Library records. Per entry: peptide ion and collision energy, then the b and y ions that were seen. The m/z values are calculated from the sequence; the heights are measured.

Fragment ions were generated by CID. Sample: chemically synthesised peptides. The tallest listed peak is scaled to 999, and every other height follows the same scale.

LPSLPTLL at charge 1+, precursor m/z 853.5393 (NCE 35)
{443.286, 999} = y4
{722.445, 598} = b7
{609.361, 209} = b6
{740.455, 174} = y7
{411.260, 129} = b4
{556.370, 121} = y5
{298.176, 57} = b3
{245.186, 21} = y2
{346.234, 18} = y3
{508.313, 18} = b5
{643.403, 14} = y6

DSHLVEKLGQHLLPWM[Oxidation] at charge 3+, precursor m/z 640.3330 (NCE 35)
{735.907, 999} = b13 2+
{877.473, 726} = b15 2+
{449.185, 677} = y3
{679.365, 159} = b12 2+
{784.433, 82} = b14 2+
{453.209, 62} = b4
{552.278, 59} = b5
{790.437, 58} = y13 2+
{619.839, 57} = y10 2+
{352.133, 40} = y2
{562.269, 39} = y4
{340.125, 33} = b3
{681.320, 29} = b6
{733.895, 25} = y12 2+
{809.415, 16} = b7
{858.966, 12} = y14 2+
{812.412, 11} = y6
{675.353, 11} = y5
{684.361, 9} = y11 2+
{554.293, 8} = b10 2+
{461.753, 7} = b8 2+
{922.499, 7} = b8
{997.492, 6} = y8
{902.482, 6} = y15 2+
{1470.806, 5} = b13
{341.164, 5} = b6 2+
{490.264, 5} = b9 2+
{499.250, 4} = y8 2+
{227.108, 3} = b4 2+
{940.471, 3} = y7
{1107.579, 2} = b10
{979.521, 2} = b9
{405.211, 2} = b7 2+
{406.710, 1} = y6 2+
{1357.722, 1} = b12
{203.066, 1} = b2
{1110.576, 1} = y9
{1244.638, 1} = b11
{1238.671, 1} = y10
{1367.714, 1} = y11

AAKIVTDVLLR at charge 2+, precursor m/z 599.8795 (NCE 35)
{815.499, 999} = y7
{928.583, 527} = y8
{528.842, 445} = y9 2+
{716.430, 429} = y6
{384.261, 389} = b4
{500.355, 172} = y4
{483.329, 171} = b5
{615.382, 102} = y5
{699.404, 81} = b7
{271.176, 78} = b3
{564.361, 69} = y10 2+
{584.377, 39} = b6
{401.287, 38} = y3
{911.556, 38} = b9
{288.203, 32} = y2
{1024.640, 31} = b10
{798.472, 27} = b8
{242.168, 15} = b5 2+
{1056.678, 15} = y9
{456.282, 9} = b9 2+
{175.119, 9} = y1
{408.253, 3} = y7 2+
{464.795, 3} = y8 2+
{399.740, 1} = b8 2+
{1127.715, 1} = y10
{308.195, 1} = y5 2+

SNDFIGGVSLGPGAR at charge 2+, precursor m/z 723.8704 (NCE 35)
{870.479, 999} = y10
{657.368, 753} = y7
{457.252, 527} = y5
{983.563, 291} = y11
{577.262, 254} = b5
{790.373, 254} = b8
{813.458, 218} = y9
{990.489, 176} = b10
{400.230, 166} = y4
{570.336, 159} = y6
{464.178, 124} = b4
{756.436, 122} = y8
{1047.510, 102} = b11
{634.283, 92} = b6
{877.405, 80} = b9
{317.109, 77} = b3
{1130.632, 58} = y12
{691.305, 41} = b7
{1272.622, 35} = b14
{623.333, 29} = y13 2+
{680.354, 28} = y14 2+
{565.819, 26} = y12 2+
{1245.659, 23} = y13
{1201.585, 13} = b13
{492.285, 10} = y11 2+
{303.178, 10} = y3
{329.188, 6} = y7 2+
{407.233, 4} = y9 2+
{246.156, 3} = y2

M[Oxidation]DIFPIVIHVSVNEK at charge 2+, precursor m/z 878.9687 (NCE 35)
{1234.715, 999} = y11
{1381.784, 340} = y12
{376.154, 320} = b3
{812.426, 274} = y7
{747.938, 236} = y13 2+
{925.510, 233} = y8
{1024.579, 166} = y9
{617.861, 163} = y11 2+
{691.396, 147} = y12 2+
{576.299, 122} = y5
{1181.639, 98} = b10
{832.427, 93} = b7
{523.222, 90} = b4
{945.511, 77} = b8
{675.367, 75} = y6
{1494.868, 59} = y13
{263.070, 47} = b2
{1137.663, 47} = y10
{1082.570, 47} = b9
{733.359, 42} = b6
{390.198, 35} = y3
{805.451, 34} = y14 2+
{805.916, 34} = b14 2+
{489.267, 31} = y4
{1609.895, 27} = y14
{1268.671, 19} = b11
{1367.739, 19} = b12
{1610.825, 18} = b14
{684.373, 17} = b12 2+
{620.275, 16} = b5
{1481.782, 15} = b13
{569.335, 14} = y10 2+
{591.323, 11} = b10 2+
{406.717, 7} = y7 2+
{463.259, 6} = y8 2+
{276.155, 5} = y2
{741.395, 4} = b13 2+

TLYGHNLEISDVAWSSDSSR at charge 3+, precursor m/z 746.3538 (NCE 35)
{707.354, 999} = b13 2+
{824.353, 783} = y7
{638.274, 672} = y6
{800.394, 669} = b14 2+
{843.910, 668} = b15 2+
{551.242, 510} = y5
{895.390, 436} = y8
{671.836, 363} = b12 2+
{464.210, 228} = y4
{887.426, 226} = b16 2+
{622.301, 189} = b11 2+
{988.455, 172} = b18 2+
{944.939, 141} = b17 2+
{1031.971, 93} = b19 2+
{349.183, 87} = y3
{1413.701, 75} = b13
{1041.536, 65} = b9
{928.452, 50} = b8
{1243.595, 48} = b11
{412.680, 43} = y7 2+
{1342.664, 41} = b12
{564.788, 39} = b10 2+
{1011.961, 36} = y18 2+
{521.272, 33} = b9 2+
{994.459, 31} = y9
{655.305, 30} = y12 2+
{262.151, 27} = y2
{719.826, 24} = y13 2+
{555.247, 22} = y10 2+
{1109.486, 21} = y10
{1128.568, 20} = b10
{799.410, 19} = b7
{448.199, 18} = y8 2+
{497.733, 17} = y9 2+
{1196.518, 17} = y11
{930.430, 12} = y17 2+
{686.326, 11} = b6
{276.125, 10} = y5 2+
{215.139, 2} = b2
{378.202, 2} = b3
{1309.602, 2} = y12
{343.666, 1} = b6 2+
{1068.503, 1} = y19 2+
{833.389, 1} = y15 2+
{1599.780, 1} = b14
{435.224, 1} = b4
{1438.645, 1} = y13
{400.208, 1} = b7 2+

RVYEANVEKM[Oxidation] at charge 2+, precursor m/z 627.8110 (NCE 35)
{961.474, 999} = b8
{832.431, 462} = b7
{619.320, 323} = b5
{1089.569, 272} = b9
{733.363, 204} = b6
{294.148, 194} = y2
{548.283, 153} = b4
{707.339, 100} = y6
{423.191, 83} = y3
{522.259, 45} = y4
{416.719, 31} = b7 2+
{545.288, 31} = b9 2+
{636.302, 26} = y5
{419.240, 25} = b3
{836.382, 16} = y7
{256.177, 16} = b2
{481.241, 14} = b8 2+
{1098.514, 11} = y9
{310.164, 10} = b5 2+
{999.445, 10} = y8
{367.185, 6} = b6 2+
{500.226, 3} = y8 2+

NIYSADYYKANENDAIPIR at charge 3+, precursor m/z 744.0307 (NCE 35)
{385.256, 999} = y3
{841.413, 706} = y14 2+
{866.876, 456} = b15 2+
{702.367, 368} = y12 2+
{831.358, 340} = b14 2+
{783.899, 253} = y13 2+
{620.836, 241} = y11 2+
{569.377, 240} = y5
{391.198, 239} = b3
{716.823, 238} = b12 2+
{498.340, 221} = y4
{228.134, 198} = b2
{798.447, 189} = y7
{684.404, 160} = y6
{990.420, 121} = b8
{664.294, 114} = b6
{521.270, 80} = y9 2+
{478.230, 71} = b4
{827.357, 66} = b7
{927.489, 59} = y8
{549.267, 54} = b5
{1189.552, 53} = b10
{773.844, 51} = b13 2+
{1028.487, 48} = b18 2+
{652.301, 39} = b11 2+
{595.280, 36} = b10 2+
{1041.532, 33} = y9
{1118.515, 32} = b9
{1112.569, 26} = y10
{464.248, 23} = y8 2+
{1303.595, 22} = b11
{1432.638, 14} = b12
{399.727, 13} = y7 2+
{559.761, 11} = b9 2+
{288.203, 9} = y2
{1732.745, 6} = b15
{1240.664, 3} = y11
{1546.681, 2} = b13

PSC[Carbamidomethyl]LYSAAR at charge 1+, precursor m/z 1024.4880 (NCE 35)
{621.270, 999} = b5
{850.376, 836} = b8
{458.207, 834} = b4
{680.373, 806} = y6
{840.403, 715} = y7
{779.339, 620} = b7
{708.302, 405} = b6
{345.123, 376} = b3
{567.289, 361} = y5
{927.435, 344} = y8
{404.225, 183} = y4
{317.193, 128} = y3

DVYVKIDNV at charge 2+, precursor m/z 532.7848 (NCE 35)
{850.467, 999} = y7
{425.737, 327} = y7 2+
{687.404, 319} = y6
{215.103, 288} = b2
{588.335, 273} = y5
{378.166, 200} = b3
{477.234, 187} = b4
{833.440, 121} = b7
{947.483, 89} = b8
{460.240, 57} = y4
{474.245, 49} = b8 2+
{232.129, 38} = y2
{718.413, 36} = b6
{949.535, 35} = y8
{347.156, 24} = y3
{605.329, 21} = b5
{417.224, 13} = b7 2+
{344.205, 2} = y6 2+
{294.671, 2} = y5 2+
{303.168, 1} = b5 2+

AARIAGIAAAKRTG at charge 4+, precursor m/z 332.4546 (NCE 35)
{419.258, 999} = y13 3+
{422.754, 677} = y9 2+
{395.579, 502} = y12 3+
{458.272, 149} = y10 2+
{242.156, 83} = b5 2+
{337.701, 48} = y7 2+
{305.851, 46} = y10 3+
{394.243, 39} = y8 2+
{384.244, 34} = b12 3+
{143.081, 32} = b2
{302.182, 31} = y6 2+
{412.267, 31} = b4
{299.183, 28} = b3
{327.208, 28} = b7 2+
{282.171, 18} = y9 3+
{540.325, 17} = b6
{263.164, 14} = y8 3+
{270.666, 13} = b6 2+
{532.320, 13} = y5
{461.283, 12} = y4
{417.926, 12} = b13 3+
{266.664, 12} = y5 2+
{483.304, 10} = b5
{206.637, 10} = b4 2+
{514.814, 7} = y11 2+
{398.245, 4} = b9 2+
{225.470, 4} = y7 3+
{150.095, 4} = b3 2+
{343.545, 3} = y11 3+
{603.357, 3} = y6
{653.409, 3} = b7
{177.087, 2} = y2
{674.394, 2} = y7
{231.145, 1} = y4 2+
{362.727, 1} = b8 2+
{178.112, 1} = y5 3+
{626.386, 1} = b13 2+
{167.098, 1} = y3 2+